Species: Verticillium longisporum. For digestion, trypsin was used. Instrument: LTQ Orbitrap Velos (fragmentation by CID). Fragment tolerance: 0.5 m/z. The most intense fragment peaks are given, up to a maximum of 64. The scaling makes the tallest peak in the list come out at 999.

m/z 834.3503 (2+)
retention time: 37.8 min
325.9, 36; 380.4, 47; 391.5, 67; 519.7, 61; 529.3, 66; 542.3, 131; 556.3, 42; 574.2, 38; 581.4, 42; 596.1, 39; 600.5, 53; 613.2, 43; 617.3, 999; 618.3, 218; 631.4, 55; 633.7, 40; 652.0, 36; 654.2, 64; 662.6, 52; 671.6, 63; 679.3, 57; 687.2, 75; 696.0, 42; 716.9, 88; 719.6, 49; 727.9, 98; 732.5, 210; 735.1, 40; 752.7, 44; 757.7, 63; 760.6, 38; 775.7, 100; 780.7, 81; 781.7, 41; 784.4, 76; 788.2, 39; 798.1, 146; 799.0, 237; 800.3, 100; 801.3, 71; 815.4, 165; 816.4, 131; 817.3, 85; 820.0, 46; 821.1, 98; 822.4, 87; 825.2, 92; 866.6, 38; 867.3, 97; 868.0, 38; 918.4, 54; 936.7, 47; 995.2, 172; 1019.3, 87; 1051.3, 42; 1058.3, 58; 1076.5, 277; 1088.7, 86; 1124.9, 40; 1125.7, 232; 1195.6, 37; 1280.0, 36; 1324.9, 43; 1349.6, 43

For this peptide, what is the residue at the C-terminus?
Arginine (R)

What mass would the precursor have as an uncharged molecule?
Neutral mass: 1666.686 Da; formula: (m/z − 1.00728) × 2.

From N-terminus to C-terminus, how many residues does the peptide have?
It contains 15 residues.

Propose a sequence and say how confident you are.
SGSSSWGWTDPESER (0.99)

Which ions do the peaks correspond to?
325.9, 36 ?; 380.4, 47 ?; 391.5, 67 ?; 519.7, 61 ?; 529.3, 66 ?; 542.3, 131 ?; 556.3, 42 ?; 574.2, 38 b6-H2O; 581.4, 42 ?; 596.1, 39 ?; 600.5, 53 ?; 613.2, 43 ?; 617.3, 999 y5; 618.3, 218 y5 13C; 631.4, 55 b7-H2O; 633.7, 40 ?; 652.0, 36 ?; 654.2, 64 ?; 662.6, 52 ?; 671.6, 63 ?; 679.3, 57 ?; 687.2, 75 ?; 696.0, 42 ?; 716.9, 88 ?; 719.6, 49 ?; 727.9, 98 ?; 732.5, 210 y6; 735.1, 40 ?; 752.7, 44 ?; 757.7, 63 ?; 760.6, 38 ?; 775.7, 100 ?; 780.7, 81 ?; 781.7, 41 ?; 784.4, 76 ?; 788.2, 39 ?; 798.1, 146 ?; 799.0, 237 ?; 800.3, 100 ?; 801.3, 71 ?; 815.4, 165 y7-H2O; 816.4, 131 ?; 817.3, 85 ?; 820.0, 46 ?; 821.1, 98 ?; 822.4, 87 ?; 825.2, 92 precursor-H2O++; 866.6, 38 ?; 867.3, 97 ?; 868.0, 38 ?; 918.4, 54 b9-H2O; 936.7, 47 ?; 995.2, 172 ?; 1019.3, 87 y8; 1051.3, 42 b10; 1058.3, 58 ?; 1076.5, 277 y9; 1088.7, 86 ?; 1124.9, 40 ?; 1125.7, 232 ?; 1195.6, 37 ?; 1280.0, 36 ?; 1324.9, 43 ?; 1349.6, 43 y11